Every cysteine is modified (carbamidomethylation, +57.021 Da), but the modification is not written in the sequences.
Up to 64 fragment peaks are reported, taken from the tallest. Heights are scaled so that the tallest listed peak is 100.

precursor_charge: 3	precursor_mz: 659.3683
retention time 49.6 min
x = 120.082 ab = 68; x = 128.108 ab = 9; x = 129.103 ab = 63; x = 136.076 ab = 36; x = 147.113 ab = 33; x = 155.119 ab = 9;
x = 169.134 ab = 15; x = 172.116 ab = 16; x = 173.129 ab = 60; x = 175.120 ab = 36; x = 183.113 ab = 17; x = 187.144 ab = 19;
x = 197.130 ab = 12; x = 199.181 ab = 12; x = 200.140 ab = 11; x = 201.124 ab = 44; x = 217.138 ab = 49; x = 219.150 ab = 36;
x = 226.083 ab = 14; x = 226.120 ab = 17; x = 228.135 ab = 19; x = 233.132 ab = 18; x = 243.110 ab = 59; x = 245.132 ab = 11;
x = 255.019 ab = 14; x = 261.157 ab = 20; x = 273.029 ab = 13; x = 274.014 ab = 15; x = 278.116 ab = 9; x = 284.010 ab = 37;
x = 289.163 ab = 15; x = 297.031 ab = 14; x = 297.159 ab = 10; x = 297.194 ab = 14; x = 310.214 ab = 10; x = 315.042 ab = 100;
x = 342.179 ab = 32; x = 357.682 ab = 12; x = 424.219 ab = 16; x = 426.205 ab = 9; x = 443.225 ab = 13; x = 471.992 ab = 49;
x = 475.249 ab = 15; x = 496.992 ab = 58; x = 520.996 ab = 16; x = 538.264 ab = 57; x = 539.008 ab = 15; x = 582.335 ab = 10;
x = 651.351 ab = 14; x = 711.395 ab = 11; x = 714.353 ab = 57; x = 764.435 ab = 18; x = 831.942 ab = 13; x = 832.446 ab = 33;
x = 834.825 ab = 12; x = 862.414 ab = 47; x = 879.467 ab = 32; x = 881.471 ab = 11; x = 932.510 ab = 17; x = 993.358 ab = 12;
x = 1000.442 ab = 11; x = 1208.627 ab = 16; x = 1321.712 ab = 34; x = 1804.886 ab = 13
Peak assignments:
147.113,y(1) +K
261.157,y(2) +N
424.219,y(3) +Y
538.264,y(4) +N
651.351,y(5) +I
764.435,y(6) +L
879.467,y(7) +D
1208.627,y(10) +SNK
1321.712,y(11) +L
831.942,y(14) 2+ +NQV
201.124,b(2) +IS
129.103,y(1)-H2O
183.113,b(2)-H2O
711.395,b(13)-NH3 2+
173.129,a(2)
342.179,NQV internal
443.225,SINQ internal
136.076,immonium Y
Rank 1: ISINQVLSNKDLINYNK [99%]
Precursor error: +4.7 ppm
Intensity explained: 33%
Bonds covered: 11 of 16
Source protein: Protein-arginine deiminase type-3 (PADI3, Q9ULW8)
Residues: 526-542
Taxon: Homo sapiens
Precursor neutral mass: 1975.083 Da
Residues the ladder does not order: I1-S2, N4-V6, S8-K10

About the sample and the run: The sample analysed here came from Homo sapiens. Dissociation method: HCD.